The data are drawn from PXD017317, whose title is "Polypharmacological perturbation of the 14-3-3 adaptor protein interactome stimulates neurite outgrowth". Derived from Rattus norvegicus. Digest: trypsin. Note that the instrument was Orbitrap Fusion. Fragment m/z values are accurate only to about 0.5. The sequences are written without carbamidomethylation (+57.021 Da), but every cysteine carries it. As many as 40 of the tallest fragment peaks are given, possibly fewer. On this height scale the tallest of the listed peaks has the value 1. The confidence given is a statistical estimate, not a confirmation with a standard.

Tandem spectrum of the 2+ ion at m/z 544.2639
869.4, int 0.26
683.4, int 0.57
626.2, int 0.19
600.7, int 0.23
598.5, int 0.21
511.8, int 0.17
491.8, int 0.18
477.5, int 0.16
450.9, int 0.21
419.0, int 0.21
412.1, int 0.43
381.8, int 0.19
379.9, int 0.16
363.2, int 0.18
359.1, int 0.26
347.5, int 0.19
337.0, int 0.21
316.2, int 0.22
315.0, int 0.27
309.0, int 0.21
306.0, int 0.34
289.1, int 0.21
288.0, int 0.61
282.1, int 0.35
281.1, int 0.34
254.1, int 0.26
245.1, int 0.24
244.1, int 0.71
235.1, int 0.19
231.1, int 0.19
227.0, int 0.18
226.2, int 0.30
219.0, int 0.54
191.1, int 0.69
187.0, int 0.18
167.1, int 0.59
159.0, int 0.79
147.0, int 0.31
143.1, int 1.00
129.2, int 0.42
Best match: SMSVSASGHPK
Match confidence: near certain, 99%
PTMs: none; Molecular formula: C44H74N14O16S; Theoretical neutral mass: 1086.5128 Da; Error: +0.4 ppm; Matched intensity: 36%; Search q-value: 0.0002; Source protein: MAP/microtubule affinity-regulating kinase 3 (Mark3, Q8VHF0); Position in protein: 556-566; Species: Rattus norvegicus
Fragment ions: 147.0 [y1+], 191.1 [a2+], 219.0 [b2+], 226.2 [y2-H2O+], 244.1 [y2+], 288.0 [b3-H2O+], 306.0 [b3+], 363.2 [y3-H2O+], 491.8 [y10-H2O++], 683.4 [y7+], 869.4 [y9+]